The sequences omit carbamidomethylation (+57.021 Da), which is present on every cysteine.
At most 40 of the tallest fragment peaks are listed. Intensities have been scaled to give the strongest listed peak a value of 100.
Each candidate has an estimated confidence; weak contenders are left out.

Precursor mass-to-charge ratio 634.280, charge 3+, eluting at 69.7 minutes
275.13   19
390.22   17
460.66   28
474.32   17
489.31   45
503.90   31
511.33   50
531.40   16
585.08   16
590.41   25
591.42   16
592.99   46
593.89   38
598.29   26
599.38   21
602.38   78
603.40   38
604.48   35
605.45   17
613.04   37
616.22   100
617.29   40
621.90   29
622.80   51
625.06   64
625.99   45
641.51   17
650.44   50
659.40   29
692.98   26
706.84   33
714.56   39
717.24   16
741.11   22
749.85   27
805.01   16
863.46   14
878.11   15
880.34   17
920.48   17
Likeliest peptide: GGCQAQDYTGGM[+15.9949]GIVN[+0.9840]GAK (98%)
Mods: oxidation on M12 and deamidation on N16
Share of listed intensity explained: 55%
Bond coverage: 11 of 18
Source protein: Adipocyte enhancer-binding protein 1 (AEBP1, Q8IUX7)
Protein positions: 832-850
Organism: Homo sapiens
Stretches of unproven order: G1-Q4, Q6-D7, G11-M12, N16-A18
Interpreted peaks: y3 or b3 = 275.13, y4 = 390.22, y10++ = 460.66, b5 = 474.32, y5 = 489.31, y11++ = 511.33, y12++ = 592.99, y6 = 602.38, y6 M+1 = 603.40, b12-H2O++ = 613.04, b12++ = 621.90, y13++ or b13++ = 650.44, y7 = 659.40, b14++ = 706.84, y14++ = 714.56, b7 = 717.24, y15-H2O++ = 741.11, y15++ = 749.85, b16-H2O++ or y16-H2O++ = 805.01, y9 = 863.46, b18++ = 878.11, b8 = 880.34, y10 = 920.48

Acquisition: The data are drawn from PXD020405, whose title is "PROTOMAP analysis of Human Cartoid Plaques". Sample origin: Homo sapiens. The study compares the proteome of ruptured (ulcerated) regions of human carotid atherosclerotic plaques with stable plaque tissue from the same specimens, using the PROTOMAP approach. The sample: material: carotid atherosclerotic plaque tissue; clinical group: carotid atherosclerosis; method: SDS-PAGE in-gel tryptic digest, label-free LC-MS/MS; fraction: gel band 2. Digestion enzyme: trypsin. Spectra were acquired by CID fragmentation. The fragment scans are low resolution (about ±0.5 m/z).